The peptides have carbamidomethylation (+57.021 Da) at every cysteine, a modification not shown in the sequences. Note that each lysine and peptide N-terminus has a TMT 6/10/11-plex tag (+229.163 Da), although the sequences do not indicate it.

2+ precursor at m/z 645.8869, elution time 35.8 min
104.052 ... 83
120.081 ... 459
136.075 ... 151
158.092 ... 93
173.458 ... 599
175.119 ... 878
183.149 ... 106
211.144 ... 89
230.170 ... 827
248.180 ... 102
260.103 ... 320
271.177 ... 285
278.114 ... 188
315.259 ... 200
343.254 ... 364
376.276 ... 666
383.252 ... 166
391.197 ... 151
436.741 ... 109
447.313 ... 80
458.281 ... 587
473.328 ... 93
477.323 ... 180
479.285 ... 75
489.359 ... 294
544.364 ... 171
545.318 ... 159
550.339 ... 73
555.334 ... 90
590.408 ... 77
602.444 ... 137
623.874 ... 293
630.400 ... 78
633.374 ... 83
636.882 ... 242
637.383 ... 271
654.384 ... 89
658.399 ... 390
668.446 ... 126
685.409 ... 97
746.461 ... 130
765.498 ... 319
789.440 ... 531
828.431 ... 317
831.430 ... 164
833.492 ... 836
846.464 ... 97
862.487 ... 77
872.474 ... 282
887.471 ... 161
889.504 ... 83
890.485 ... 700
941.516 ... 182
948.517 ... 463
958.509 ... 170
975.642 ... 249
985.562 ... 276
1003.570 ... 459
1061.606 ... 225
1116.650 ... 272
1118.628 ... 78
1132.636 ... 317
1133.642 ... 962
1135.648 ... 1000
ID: LDSLMTLLR
Estimated confidence: very high, 99%
Chemical formula: C54[13C]4H104N13[15N]O16S
Theoretical neutral mass: 1289.7580 Da
Precursor mass error: +1.0 ppm
Bonds covered: 8 of 8
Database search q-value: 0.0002
Stretches of unproven order: none
Fragment annotation: y_1 175.12, y_7 833.49, tag ion 230.17, b_6 890.49, b_2 458.28, b_5 789.44, y_8 948.52, b_7 1003.57, b_4 658.40, b_1 343.25, y_2-NH3 271.18, b_6-H2O 872.47, b_7-H2O 985.56, b_8 1116.65, prec-H2O^2 13C 637.38, prec-H2O^2 636.88, a_1 315.26, b_3 545.32, y_6 746.46, y_1-NH3 158.09, y_5 633.37, immonium M 104.05, a_4 630.40, a_6 862.49

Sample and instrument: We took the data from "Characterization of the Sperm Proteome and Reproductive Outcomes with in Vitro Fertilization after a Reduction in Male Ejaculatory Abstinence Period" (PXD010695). This sample is of Homo sapiens origin. Experimental condition: material: sperm from semen; clinical group: normal. The peptides come from proteins digested with trypsin. Note that the data were acquired on Orbitrap Fusion with HCD fragmentation.